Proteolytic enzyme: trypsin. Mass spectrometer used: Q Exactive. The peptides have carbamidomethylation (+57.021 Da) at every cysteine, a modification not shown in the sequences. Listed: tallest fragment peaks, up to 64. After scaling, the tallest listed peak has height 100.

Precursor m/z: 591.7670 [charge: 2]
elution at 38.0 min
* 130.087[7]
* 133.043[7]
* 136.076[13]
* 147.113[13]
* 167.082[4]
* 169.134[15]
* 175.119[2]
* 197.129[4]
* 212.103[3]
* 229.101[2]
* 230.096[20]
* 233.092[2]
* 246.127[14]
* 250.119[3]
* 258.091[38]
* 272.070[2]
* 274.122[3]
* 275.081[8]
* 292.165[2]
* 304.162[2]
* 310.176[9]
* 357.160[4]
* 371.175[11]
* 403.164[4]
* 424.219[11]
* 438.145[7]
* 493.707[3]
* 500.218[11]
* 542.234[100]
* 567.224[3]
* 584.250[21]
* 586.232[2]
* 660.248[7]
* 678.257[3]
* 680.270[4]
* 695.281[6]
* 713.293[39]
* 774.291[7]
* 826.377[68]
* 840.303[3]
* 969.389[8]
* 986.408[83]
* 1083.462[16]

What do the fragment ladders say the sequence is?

For precursor m/z 591.7670 and charge 2+: neutral mass 1181.519 Da.

Here is the y series, read from the C-terminus and starting from water plus a proton (19.018):
y1 147.113: +128.095 = K
y2 310.176: +163.063 = Y
y3 424.219: +114.043 = N
y4 584.250: +160.031 = C(+57.02)
y5 713.293: +129.043 = E
y6 826.377: +113.084 = L/I
y7 986.408: +160.031 = C(+57.02)
y8 1083.462: +97.054 = P
From the end of the y ladder to the whole peptide (MH+): 99.06 = V

Starting from a proton (1.007), the b series reads from the N-terminus:
b2 197.129: +196.122 = a gap consistent with P + V
b3 357.160: +160.031 = C(+57.02)

The matching sequence is VPCLECNYK, which has a calculated mass of 1181.521 Da. The mass differences alone cannot distinguish L from I.

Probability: 0.99
Peak annotations:
- 130.087: y(1)-NH3
- 133.043: imm C(cam)
- 136.076: imm Y
- 147.113: y(1)
- 169.134: a(2)
- 197.129: b(2)
- 230.096: internal PC-CO
- 246.127: internal CL-CO
- 258.091: internal PC
- 274.122: internal CL
- 275.081: internal CN
- 292.165: y(2)-H2O
- 310.176: y(2)
- 357.160: b(3)
- 371.175: internal PCL
- 403.164: internal CLE
- 424.219: y(3)
- 438.145: internal CNY
- 493.707: y(7)²⁺
- 500.218: internal PCLE
- 542.234: y(8)²⁺
- 567.224: y(4)-NH3
- 584.250: y(4)
- 660.248: internal PCLEC
- 695.281: y(5)-H2O
- 713.293: y(5)
- 774.291: internal PCLECN
- 826.377: y(6)
- 969.389: y(7)-NH3
- 986.408: y(7)
- 1083.462: y(8)